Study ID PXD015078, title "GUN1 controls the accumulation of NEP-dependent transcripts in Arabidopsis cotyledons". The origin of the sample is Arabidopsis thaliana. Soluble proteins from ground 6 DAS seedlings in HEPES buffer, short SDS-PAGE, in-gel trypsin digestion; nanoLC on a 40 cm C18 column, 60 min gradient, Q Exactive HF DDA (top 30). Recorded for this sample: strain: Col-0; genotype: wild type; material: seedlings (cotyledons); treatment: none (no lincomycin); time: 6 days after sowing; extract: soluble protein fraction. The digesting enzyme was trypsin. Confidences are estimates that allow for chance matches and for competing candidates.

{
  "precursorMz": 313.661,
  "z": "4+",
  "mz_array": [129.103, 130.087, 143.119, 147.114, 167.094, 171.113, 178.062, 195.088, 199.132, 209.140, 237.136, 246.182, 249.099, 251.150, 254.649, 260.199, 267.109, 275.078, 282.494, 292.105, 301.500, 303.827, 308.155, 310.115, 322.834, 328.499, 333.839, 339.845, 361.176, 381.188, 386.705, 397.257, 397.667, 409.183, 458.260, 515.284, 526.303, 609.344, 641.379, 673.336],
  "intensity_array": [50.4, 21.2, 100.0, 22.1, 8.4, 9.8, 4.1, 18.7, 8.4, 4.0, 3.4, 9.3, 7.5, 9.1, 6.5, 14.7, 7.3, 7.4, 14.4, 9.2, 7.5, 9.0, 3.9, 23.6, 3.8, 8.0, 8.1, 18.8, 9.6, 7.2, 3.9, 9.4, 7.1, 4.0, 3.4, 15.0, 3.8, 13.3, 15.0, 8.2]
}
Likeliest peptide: GLDGHVM(ox)EHLK (99%)
PTMs: oxidation on M7
Calculated monoisotopic mass: 1250.6078 Da
Explained intensity: 71%
Backbone bonds with an ion: 9 of 10
Assignments: {"y1-H2O": 129.103, "y1-NH3": 130.087, "a2": 143.119, "y1": 147.114, "internal GH-CO": 167.094, "b2": 171.113, "internal GH": 195.088, "y3++": 199.132, "internal HV-CO": 209.140, "internal HV": 237.136, "internal EH-H2O": 249.099, "internal HL": 251.150, "y4-H2O++": 254.649, "y2": 260.199, "internal EH": 267.109, "y7+++": 303.827, "internal DGH": 310.115, "y8+++": 322.834, "y9+++": 361.176, "y6++": 386.705, "y3": 397.257, "internal DGHV": 409.183, "y4": 526.303, "y5": 673.336}